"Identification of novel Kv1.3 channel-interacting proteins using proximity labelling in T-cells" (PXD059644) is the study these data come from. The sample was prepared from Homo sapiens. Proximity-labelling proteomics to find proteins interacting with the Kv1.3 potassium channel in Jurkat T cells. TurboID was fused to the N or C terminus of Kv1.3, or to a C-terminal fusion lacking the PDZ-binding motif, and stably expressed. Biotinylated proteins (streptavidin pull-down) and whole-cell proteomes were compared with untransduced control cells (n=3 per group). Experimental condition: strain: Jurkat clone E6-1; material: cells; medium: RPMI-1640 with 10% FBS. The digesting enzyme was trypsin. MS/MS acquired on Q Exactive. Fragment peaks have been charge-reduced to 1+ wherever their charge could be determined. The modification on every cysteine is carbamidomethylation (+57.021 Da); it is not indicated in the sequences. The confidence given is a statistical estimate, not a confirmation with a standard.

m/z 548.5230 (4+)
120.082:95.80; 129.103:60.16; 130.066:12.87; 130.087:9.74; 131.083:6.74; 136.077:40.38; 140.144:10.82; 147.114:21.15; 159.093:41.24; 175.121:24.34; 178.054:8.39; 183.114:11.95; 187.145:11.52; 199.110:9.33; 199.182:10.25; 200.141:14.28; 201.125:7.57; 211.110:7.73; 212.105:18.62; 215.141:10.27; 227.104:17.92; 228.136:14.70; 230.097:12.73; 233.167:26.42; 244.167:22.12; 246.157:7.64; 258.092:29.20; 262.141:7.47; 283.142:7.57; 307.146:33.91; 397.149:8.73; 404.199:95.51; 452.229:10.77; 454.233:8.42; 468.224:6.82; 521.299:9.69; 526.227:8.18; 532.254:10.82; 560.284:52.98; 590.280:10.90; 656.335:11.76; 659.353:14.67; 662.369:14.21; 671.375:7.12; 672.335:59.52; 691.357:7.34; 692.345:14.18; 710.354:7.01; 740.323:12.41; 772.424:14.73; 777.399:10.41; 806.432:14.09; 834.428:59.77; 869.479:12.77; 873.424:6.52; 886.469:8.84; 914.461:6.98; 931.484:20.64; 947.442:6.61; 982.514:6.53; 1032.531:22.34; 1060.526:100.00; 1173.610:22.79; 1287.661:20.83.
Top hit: LNHRPSEPELNLNSWPCK
Match probability: 99%
Formula: C95H147N29O29S
Calculated mass: 2190.0640 Da
Mass error: -0.5 ppm
Explained intensity: 45%
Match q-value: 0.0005
Species: Homo sapiens
Precursor neutral mass: 2190.063 Da
Order not fixed by the main ion series: L1-N2, H3-R4, P5-E7, L12-S14
Fragment matches: y1-H2O at 129.103; y1-NH3 at 130.087; y1 at 147.114; immonium W at 159.093; a2 at 200.141; b2-NH3 at 211.110; b2 at 228.136; y2 at 307.146; y3 at 404.199; internal PELN at 454.233; b4 at 521.299; y4 at 590.280; a7 at 806.432; b7 at 834.428; b8-NH3 at 914.461; b8 at 931.484; a9 at 1032.531; b9 at 1060.526; b10 at 1173.610; b11 at 1287.661